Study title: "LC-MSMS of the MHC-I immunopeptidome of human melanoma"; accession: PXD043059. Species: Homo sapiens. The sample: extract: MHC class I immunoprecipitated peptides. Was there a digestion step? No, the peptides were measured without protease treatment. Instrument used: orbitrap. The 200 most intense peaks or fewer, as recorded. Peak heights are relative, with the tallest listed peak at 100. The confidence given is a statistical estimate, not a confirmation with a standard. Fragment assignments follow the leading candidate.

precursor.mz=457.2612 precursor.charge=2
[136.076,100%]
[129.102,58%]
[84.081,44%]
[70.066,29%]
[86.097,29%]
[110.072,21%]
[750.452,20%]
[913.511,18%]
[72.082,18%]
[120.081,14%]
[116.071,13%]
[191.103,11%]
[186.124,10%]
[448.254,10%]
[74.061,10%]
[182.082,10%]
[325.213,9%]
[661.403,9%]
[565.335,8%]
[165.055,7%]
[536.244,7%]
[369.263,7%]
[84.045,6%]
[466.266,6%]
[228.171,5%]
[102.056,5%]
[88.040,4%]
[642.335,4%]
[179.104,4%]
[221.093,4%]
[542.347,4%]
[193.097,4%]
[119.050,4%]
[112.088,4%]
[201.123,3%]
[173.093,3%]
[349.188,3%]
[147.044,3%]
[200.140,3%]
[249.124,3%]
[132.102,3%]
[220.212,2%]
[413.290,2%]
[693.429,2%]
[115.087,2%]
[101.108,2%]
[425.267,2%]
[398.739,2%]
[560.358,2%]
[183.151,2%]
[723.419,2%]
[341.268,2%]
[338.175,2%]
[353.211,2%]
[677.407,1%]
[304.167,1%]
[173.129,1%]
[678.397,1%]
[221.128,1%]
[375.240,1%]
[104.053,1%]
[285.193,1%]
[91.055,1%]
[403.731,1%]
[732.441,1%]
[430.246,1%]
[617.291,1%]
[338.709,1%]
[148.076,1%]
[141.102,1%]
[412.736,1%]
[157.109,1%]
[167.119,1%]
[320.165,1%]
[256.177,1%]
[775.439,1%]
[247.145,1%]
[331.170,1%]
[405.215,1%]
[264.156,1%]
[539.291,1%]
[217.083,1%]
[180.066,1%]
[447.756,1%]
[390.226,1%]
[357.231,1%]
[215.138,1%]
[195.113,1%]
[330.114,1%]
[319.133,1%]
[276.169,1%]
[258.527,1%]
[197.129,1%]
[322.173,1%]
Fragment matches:
y2 191.103
y3 338.175
y4 466.266
y5 565.335
y6 693.429
y7 750.452
b2 221.093
b3 349.188
b4 448.254
b6 723.419
b7++ 412.736
y2-H2O 173.093
y3-H2O 320.165
y6-NH3++ 338.709
y7-H2O 732.441
b4-H2O 430.246
b6-H2O++ 353.211
b7-H2O++ 403.731
a2 193.097
p 913.511
internal-GKV 285.193
internal-VKF 375.240
internal-GKVK 413.290
immonium V 72.082
immonium T 74.061
immonium K-NH3 84.081
immonium K 101.108
immonium F 120.081
immonium Y 136.076
Best candidate: YGKVKFTA (confidence 99%)
Elemental formula: C44H68N10O11
Theoretical neutral mass: 912.5069 Da
Mass error: +1.0 ppm
Bond coverage: 7 of 7
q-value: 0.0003
Protein match: Ras GTPase-activating-like protein IQGAP3 (IQGAP3, Q86VI3)
Observed mass: 912.508 Da
Order not fixed by the main ion series: none